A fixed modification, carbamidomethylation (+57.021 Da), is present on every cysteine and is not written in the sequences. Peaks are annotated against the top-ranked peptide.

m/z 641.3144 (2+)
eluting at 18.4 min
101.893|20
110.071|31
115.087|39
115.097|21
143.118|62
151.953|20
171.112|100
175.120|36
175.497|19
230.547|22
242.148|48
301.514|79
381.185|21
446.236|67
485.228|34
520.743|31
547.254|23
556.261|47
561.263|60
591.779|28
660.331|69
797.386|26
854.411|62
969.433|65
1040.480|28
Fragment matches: 175.120 (y1 +R) | 446.236 (y4 +AAE) | 561.263 (y5 +D) | 660.331 (y6 +V) | 797.386 (y7 +H) | 854.411 (y8 +G) | 969.433 (y9 +D) | 1040.480 (y10 +A) | 520.743 (y10^2+) | 556.261 (y11^2+ +A) | 591.779 (y12^2+ +A) | 171.112 (b2 +VA) | 242.148 (b3 +A) | 485.228 (b6 +ADG) | 547.254 (y11-H2O^2+) | 143.118 (a2) | 110.071 (H immonium)
Candidate: VAAADGHVDAAER
ID confidence: 0.99
Mods: none
Elemental formula: C52H84N18O20
Monoisotopic mass: 1280.6109 Da
Matched intensity: 77%
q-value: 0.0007
Protein match: TerB family tellurite resistance protein (OGH68_34355, A0ABY6IIB9)
Position in protein: 78-90
Specificity: one end was not made by the enzyme
Stretches of unproven order: A10-E12

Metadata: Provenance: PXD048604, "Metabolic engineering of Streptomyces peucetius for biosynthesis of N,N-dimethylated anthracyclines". The sample originates from Streptomyces peucetius subsp. caesius. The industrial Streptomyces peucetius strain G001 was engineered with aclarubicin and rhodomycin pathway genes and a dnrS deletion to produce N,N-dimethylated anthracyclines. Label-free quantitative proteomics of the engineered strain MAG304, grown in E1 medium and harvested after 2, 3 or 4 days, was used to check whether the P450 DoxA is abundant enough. Proteolysis was carried out with trypsin. MS2 spectra: HCD, acquired on Q Exactive HF.